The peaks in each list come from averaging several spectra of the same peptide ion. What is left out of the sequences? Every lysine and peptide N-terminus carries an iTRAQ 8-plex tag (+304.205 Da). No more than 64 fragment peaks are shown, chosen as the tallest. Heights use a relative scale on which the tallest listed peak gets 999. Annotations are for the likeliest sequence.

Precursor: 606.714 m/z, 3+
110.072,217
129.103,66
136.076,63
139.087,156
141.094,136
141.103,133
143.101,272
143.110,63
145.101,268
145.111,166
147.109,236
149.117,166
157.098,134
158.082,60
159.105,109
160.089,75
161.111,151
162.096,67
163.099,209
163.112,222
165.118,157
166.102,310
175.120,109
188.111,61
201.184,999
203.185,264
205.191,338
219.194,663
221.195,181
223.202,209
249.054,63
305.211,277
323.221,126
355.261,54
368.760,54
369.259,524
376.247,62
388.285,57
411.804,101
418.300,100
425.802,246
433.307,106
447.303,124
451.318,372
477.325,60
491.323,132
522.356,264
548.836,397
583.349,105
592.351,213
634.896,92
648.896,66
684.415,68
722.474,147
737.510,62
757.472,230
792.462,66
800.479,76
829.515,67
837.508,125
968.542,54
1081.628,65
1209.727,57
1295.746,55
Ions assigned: 451.318 y1 +K | 522.356 y2 +A | 722.474 y4 +SI | 837.508 y5 +D | 968.542 y6 +M | 1081.628 y7 +L | 737.510 b1 +K | 369.259 b1++ | 425.802 b2++ +L | 491.323 b3++ +M | 548.836 b4++ +D | 592.351 b5++ +S | 648.896 b6++ +I | 684.415 b7++ +A | 433.307 y1-H2O | 583.349 b5-H2O++ | 305.211 whole tag
First choice: KLMDSIAK (prob. 0.99)
Protein: Sec translocon accessory complex subunit YajC (yajC, P0ADZ7)

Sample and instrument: The sample derives from Escherichia coli. The peptide ions were fragmented by HCD.